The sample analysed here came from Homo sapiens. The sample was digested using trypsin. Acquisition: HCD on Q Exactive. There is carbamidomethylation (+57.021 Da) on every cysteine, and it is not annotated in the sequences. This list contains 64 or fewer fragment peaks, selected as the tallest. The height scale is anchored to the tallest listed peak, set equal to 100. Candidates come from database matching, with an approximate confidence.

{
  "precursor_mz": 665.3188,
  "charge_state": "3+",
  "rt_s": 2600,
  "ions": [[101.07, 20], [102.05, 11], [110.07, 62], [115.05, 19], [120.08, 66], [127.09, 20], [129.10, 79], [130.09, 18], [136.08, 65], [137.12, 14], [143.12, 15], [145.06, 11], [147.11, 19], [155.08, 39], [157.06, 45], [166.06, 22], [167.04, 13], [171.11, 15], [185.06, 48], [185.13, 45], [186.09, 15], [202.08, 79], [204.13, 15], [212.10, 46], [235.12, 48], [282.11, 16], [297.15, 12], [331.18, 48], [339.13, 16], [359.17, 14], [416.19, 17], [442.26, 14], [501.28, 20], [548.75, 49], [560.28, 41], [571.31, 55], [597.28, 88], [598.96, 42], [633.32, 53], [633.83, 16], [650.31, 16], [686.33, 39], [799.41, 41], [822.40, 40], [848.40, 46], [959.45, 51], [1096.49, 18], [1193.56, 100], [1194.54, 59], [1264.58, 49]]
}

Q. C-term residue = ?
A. R = arginine.

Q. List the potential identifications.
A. SNPGGFGIAPHCLDEGTVR(+10)
Confidence in the match: 99%

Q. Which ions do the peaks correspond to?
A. 102.05 = immonium E; 110.07 = immonium H; 115.05 = GG internal; 120.08 = immonium F; 127.09 = PG-CO internal; 143.12 = GI-CO internal; 155.08 = PG internal; 171.11 = GI internal; 185.06 = b2-NH3; 185.13 = y1; 202.08 = b2; 212.10 = NP internal; 235.12 = PH internal; 282.11 = b3-NH3; 339.13 = b4-NH3; 416.19 = PGGFG internal; 442.26 = y4; 548.75 = y9^2; 571.31 = y5; 597.28 = y10^2; 686.33 = y6; 799.41 = y7; 848.40 = y16^2; 959.45 = y8; 1096.49 = y9; 1193.56 = y10; 1264.58 = y11

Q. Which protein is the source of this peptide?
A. Centromere protein V (CENPV, Q7Z7K6), residues 229 to 247.

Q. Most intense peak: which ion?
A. Peak m/z 1193.56 -> y10: the last 10 residues (PHCLDEGTVR), charge 1+.